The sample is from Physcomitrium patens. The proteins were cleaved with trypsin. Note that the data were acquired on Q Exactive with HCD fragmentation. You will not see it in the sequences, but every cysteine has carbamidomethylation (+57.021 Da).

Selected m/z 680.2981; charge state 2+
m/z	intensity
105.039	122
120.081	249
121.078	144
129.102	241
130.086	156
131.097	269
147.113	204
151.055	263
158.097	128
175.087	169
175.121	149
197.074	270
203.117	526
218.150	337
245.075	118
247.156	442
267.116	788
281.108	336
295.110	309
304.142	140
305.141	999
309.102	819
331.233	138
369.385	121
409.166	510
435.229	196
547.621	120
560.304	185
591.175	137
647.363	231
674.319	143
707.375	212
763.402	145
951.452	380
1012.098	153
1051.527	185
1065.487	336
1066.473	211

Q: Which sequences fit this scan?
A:
1) M[Oxidation]FNDEFNDIAK (confidence 99%)

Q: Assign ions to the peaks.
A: Imm-F at 120.081, y1-H2O+ at 129.102, y1-NH3+ at 130.086, y1+ at 147.113, y2+ at 218.150, a2+ at 267.116, b2+ at 295.110, y3+ at 331.233, y5+ at 560.304, y6+ at 707.375, y8+ at 951.452, y9+ at 1065.487

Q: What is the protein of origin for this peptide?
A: GST C-terminal domain-containing protein (LOC112291309, A0A7I4ASA6), residues 408 to 418.

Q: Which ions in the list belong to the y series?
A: y1, y2, y3, y5, y6, y8 and y9.